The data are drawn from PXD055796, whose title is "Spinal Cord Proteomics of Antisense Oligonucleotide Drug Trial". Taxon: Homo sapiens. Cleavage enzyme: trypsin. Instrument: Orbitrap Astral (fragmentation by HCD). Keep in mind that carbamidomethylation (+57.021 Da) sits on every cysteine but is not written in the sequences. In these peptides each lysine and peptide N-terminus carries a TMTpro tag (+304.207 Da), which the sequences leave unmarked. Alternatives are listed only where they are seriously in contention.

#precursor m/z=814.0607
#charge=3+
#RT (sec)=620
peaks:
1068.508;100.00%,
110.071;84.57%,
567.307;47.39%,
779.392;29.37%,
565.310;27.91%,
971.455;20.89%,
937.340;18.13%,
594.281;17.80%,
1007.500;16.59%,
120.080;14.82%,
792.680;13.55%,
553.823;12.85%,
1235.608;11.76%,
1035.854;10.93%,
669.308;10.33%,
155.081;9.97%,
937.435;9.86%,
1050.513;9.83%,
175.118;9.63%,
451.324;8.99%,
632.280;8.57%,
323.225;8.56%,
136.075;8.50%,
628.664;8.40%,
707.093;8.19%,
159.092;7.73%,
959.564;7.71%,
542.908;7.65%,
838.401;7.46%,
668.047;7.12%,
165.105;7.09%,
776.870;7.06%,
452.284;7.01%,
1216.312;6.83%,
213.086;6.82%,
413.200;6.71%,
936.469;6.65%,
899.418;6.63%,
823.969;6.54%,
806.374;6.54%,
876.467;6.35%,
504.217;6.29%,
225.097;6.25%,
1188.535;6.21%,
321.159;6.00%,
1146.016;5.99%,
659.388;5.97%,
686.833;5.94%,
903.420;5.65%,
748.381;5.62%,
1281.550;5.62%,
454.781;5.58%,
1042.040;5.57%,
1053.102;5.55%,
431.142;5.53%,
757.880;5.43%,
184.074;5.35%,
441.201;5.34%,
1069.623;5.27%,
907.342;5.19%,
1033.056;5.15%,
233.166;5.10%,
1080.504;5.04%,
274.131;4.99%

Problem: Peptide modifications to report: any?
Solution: None.

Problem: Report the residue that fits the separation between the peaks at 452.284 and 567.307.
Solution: The spacing of 115.023 matches aspartate (D), whose residue mass is 115.027.

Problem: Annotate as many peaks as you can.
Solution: 110.071 immonium H | 120.080 immonium F | 136.075 immonium Y | 155.081 internal PG | 175.118 y1+ | 213.086 internal DP | 321.159 y2-NH3+ | 452.284 b1+ | 565.310 y4+ | 567.307 b2+ | 594.281 y10-H2O++ | 669.308 internal PDLDLD | 686.833 b9++ | 779.392 b4+ | 937.435 y16++ | 971.455 y8+ | 1007.500 b6+ | 1068.508 y9+ | 1188.535 y10-NH3+ | 1235.608 b8+

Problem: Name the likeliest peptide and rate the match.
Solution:
1) FDPDLDLDHPGFSDQVYR, very high

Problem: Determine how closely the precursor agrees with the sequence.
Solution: Theoretical m/z 814.0629; mass error -2.7 ppm.